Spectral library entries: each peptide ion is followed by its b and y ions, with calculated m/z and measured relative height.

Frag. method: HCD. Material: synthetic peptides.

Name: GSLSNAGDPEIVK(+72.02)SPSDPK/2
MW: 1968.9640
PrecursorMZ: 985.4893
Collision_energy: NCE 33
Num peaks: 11
147.113 17 y1
244.166 100 y2
258.145 13 b3
345.177 11 b4
359.193 11 y3
530.257 15 b6
543.277 51 y5
630.309 62 y6
830.425 27 y7
929.494 24 y8
1268.673 73 y11

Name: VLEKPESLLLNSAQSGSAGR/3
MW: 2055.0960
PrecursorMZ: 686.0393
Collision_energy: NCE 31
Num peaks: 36
175.119 80 y1
195.608 2 y4²⁺
213.160 41 b2
232.140 14 y2
303.178 39 y3
331.664 1 y7²⁺
342.202 9 b3
390.210 17 y4
392.216 5 b7²⁺
447.231 60 y5
448.758 16 b8²⁺
467.720 5 y10²⁺
470.297 10 b4
505.300 19 b9²⁺
534.263 95 y6
561.842 2 b10²⁺
637.347 2 y13²⁺
662.322 100 y7
696.393 7 b6
733.359 70 y8
783.425 9 b7
793.910 3 y16²⁺
805.443 4 b15²⁺
820.391 57 y9
833.954 2 b16²⁺
857.958 1 y17²⁺
877.470 15 b17²⁺
896.509 86 b8
912.989 2 b18²⁺
934.434 84 y10
1009.593 59 b9
1047.518 11 y11
1122.677 12 b10
1236.720 3 b11
1360.718 1 y14
1394.789 1 b13

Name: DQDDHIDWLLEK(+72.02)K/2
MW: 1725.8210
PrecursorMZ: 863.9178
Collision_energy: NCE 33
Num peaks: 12
147.113 100 y1
244.093 46 b2
347.229 69 y2
589.356 17 y4
611.206 29 b5
724.290 17 b6
839.317 29 b7
1003.546 33 y7
1025.396 28 b8
1116.630 24 y8
1138.480 25 b9
1380.607 24 b11

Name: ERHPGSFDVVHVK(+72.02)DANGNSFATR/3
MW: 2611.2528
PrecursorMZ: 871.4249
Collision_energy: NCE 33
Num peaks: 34
175.119 19 y1
286.151 15 b2
347.204 3 y3
423.210 9 b3
463.709 37 b8²⁺
513.244 36 b9²⁺
562.778 15 b10²⁺
581.304 4 y5
631.307 66 b11²⁺
676.334 4 y12²⁺
680.841 25 b12²⁺
695.347 5 y6
744.863 44 y13²⁺
752.369 17 y7
780.900 21 b13²⁺
838.413 24 b14²⁺
843.932 9 y15²⁺
866.411 20 y8
873.932 7 b15²⁺
926.411 41 b8
930.953 4 b16²⁺
937.449 50 y9
1016.485 6 b18²⁺
1025.480 29 b9
1047.006 6 y19²⁺
1052.476 51 y10
1095.532 13 y20²⁺
1124.548 82 b10
1164.062 8 y21²⁺
1252.592 100 y11
1261.607 12 b11
1351.660 54 y12
1360.676 20 b12
1488.719 21 y13